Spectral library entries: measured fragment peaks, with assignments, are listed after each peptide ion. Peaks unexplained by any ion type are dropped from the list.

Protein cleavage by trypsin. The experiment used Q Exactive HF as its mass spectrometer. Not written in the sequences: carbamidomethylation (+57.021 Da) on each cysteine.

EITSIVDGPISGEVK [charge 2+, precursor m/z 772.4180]
> mz[129.102] = 41 (y_1-H2O)
> mz[130.086] = 19 (y_1-NH3)
> mz[147.113] = 31 (y_1)
> mz[201.122] = 18 (int SI)
> mz[215.139] = 78 (a_2)
> mz[225.123] = 14 (b_2-H2O)
> mz[229.118] = 11 (int EV)
> mz[243.132] = 33 (b_2)
> mz[246.180] = 13 (y_2)
> mz[326.169] = 28 (b_3-H2O)
> mz[413.203] = 47 (b_4-H2O)
> mz[431.214] = 12 (b_4)
> mz[432.245] = 14 (y_4)
> mz[519.278] = 24 (y_5)
> mz[526.287] = 17 (b_5-H2O)
> mz[729.419] = 20 (y_7)
> mz[786.433] = 80 (y_8)
> mz[901.460] = 67 (y_9)
> mz[1000.527] = 100 (y_10)
> mz[1113.614] = 16 (y_11)
> mz[1200.642] = 20 (y_12)
> mz[1301.704] = 18 (y_13)
ID confidence: 0.99

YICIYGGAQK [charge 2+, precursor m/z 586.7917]
> mz[84.045] = 13 (immonium Q-NH3)
> mz[84.081] = 24 (immonium K-NH3)
> mz[86.097] = 100 (immonium L/I)
> mz[101.071] = 10 (immonium Q)
> mz[129.102] = 34 (y_1-H2O)
> mz[130.086] = 11 (y_1-NH3)
> mz[133.043] = 18 (immonium C(cam))
> mz[136.076] = 94 (immonium Y)
> mz[147.113] = 23 (y_1)
> mz[246.126] = 17 (int IC-CO)
> mz[249.160] = 70 (a_2)
> mz[258.145] = 9 (y_2-NH3)
> mz[274.121] = 11 (int IC)
> mz[277.154] = 13 (b_2)
> mz[403.231] = 8 (y_4)
> mz[437.182] = 9 (b_3)
> mz[460.252] = 15 (y_5)
> mz[623.313] = 30 (y_6)
> mz[736.399] = 12 (y_7)
> mz[896.427] = 29 (y_8)
ID confidence: 0.99